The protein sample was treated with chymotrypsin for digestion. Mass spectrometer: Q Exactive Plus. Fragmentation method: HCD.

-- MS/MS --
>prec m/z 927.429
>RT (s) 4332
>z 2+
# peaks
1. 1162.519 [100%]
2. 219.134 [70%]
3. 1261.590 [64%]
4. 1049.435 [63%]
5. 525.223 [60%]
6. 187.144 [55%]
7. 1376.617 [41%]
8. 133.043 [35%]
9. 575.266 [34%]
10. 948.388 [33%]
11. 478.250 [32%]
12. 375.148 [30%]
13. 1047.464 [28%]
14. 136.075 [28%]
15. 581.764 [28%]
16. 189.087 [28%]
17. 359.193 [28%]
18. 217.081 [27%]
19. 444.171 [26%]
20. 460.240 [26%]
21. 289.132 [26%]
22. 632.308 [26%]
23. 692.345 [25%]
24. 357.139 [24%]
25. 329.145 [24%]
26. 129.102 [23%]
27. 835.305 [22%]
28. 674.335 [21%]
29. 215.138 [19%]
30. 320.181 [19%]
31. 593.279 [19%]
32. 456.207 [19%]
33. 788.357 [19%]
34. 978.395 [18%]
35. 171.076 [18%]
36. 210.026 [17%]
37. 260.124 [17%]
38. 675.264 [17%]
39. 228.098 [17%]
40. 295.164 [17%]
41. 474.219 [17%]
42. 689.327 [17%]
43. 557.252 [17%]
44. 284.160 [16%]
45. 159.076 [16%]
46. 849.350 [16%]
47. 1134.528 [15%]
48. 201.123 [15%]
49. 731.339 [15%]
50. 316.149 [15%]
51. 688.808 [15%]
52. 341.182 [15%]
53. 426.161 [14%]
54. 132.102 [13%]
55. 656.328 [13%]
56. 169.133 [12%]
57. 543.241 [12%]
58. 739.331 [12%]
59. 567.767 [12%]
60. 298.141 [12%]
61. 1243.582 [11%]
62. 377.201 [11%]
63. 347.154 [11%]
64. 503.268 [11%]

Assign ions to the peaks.
* 132.102 = y1
* 219.134 = y2
* 320.181 = y3
* 377.201 = y4
* 478.250 = y5
* 593.279 = y6
* 692.345 = y7
* 215.138 = b2
* 503.268 = b4
* 632.308 = b5
* 689.327 = b6
* 849.350 = b7
* 978.395 = b8
* 1049.435 = b9
* 525.223 = b9++
* 1162.519 = b10
* 581.764 = b10++
* 1261.590 = b11
* 1376.617 = b12
* 688.808 = b12++
* 739.331 = b13++
* 201.123 = y2-H2O
* 359.193 = y4-H2O
* 460.240 = y5-H2O
* 575.266 = y6-H2O
* 674.335 = y7-H2O
* 731.339 = y14-H2O++
* 1243.582 = b11-H2O
* 187.144 = a2
* 1134.528 = a10
* 159.076 = internal TG
* 171.076 = internal TS-H2O
* 189.087 = internal TS
* 217.081 = internal DT
* 260.124 = internal TGT
* 289.132 = internal C(cam)K
* 298.141 = internal VDT-H2O
* 316.149 = internal VDT
* 347.154 = internal TGTS
* 375.148 = internal DTGT
* 133.043 = C(cam) immonium

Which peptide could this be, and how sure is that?
TLC(cam)KEGC(cam)EAIVDTGTSL - 90%